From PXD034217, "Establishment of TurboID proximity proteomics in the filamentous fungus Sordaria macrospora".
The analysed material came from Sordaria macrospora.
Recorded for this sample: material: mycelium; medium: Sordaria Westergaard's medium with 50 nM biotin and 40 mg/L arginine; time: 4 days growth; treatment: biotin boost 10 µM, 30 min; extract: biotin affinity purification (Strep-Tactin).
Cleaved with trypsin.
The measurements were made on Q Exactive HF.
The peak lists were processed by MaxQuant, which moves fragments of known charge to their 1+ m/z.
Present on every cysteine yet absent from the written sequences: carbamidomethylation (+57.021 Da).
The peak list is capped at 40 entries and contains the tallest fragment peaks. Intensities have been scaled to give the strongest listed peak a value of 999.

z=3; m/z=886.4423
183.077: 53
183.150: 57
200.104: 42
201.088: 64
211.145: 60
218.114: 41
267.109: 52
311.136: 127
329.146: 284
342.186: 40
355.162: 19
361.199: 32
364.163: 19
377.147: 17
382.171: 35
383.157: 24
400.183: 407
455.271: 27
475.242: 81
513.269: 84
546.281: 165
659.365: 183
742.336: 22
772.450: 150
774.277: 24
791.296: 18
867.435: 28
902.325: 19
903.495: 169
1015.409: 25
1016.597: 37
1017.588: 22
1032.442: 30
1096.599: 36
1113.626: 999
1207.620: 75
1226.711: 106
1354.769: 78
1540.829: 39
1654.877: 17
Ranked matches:
1. (fo)-TAQAINDFNNGEQLPLMILANWR [85%]
2. T(fo)AQAINDFNNGEQLPLMILANWR [5%]
Molecular formula: C117H181N33O36S
Error: -0.6 ppm
Intensity explained: 89%
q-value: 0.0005
Protein: Biotin carboxylase (SMACR_09567, A0A8S8ZG96)
Position in protein: 1955-1977
Precursor neutral mass: 2656.305 Da
Fragment assignments under the best match:
183.077 → b_2-H2O
183.150 → internal-LP-CO
200.104 → internal-AQ
201.088 → b_2
211.145 → internal-LP
311.136 → b_3-H2O
329.146 → b_3
342.186 → internal-PLM
361.199 → y_2
377.147 → internal-NDF
382.171 → b_4-H2O
383.157 → b_4-NH3
400.183 → b_4
455.271 → internal-LPLM
475.242 → y_3
513.269 → b_5
546.281 → y_4
659.365 → y_5
742.336 → b_7
772.450 → y_6
903.495 → y_7
1096.599 → y_9-NH3
1113.626 → y_9
1226.711 → y_10
1354.769 → y_11
1540.829 → y_13
1654.877 → y_14